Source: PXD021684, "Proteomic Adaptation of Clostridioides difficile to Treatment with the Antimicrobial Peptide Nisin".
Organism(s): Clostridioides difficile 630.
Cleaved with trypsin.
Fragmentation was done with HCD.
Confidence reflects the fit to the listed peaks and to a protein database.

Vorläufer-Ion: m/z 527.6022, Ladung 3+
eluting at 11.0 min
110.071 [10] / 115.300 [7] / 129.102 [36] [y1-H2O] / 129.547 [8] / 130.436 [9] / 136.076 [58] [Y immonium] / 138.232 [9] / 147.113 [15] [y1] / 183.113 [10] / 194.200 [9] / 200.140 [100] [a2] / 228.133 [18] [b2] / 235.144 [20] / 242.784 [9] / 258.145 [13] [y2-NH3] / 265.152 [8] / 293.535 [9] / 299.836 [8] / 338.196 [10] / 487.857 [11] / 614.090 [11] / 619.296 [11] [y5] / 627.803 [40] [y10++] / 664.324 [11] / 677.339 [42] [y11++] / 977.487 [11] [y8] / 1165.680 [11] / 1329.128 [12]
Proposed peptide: NIVYNTEKETNQK (0.90)
Modifications: none | Share of listed intensity explained: 65% | Bonds covered: 5 of 12 | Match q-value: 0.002 | Source protein: Anaerobic ribonucleoside triphosphate reductase (nrdD, Q18CJ6) | Protein's organism: Clostridioides difficile | Neutral mass: 1579.785 Da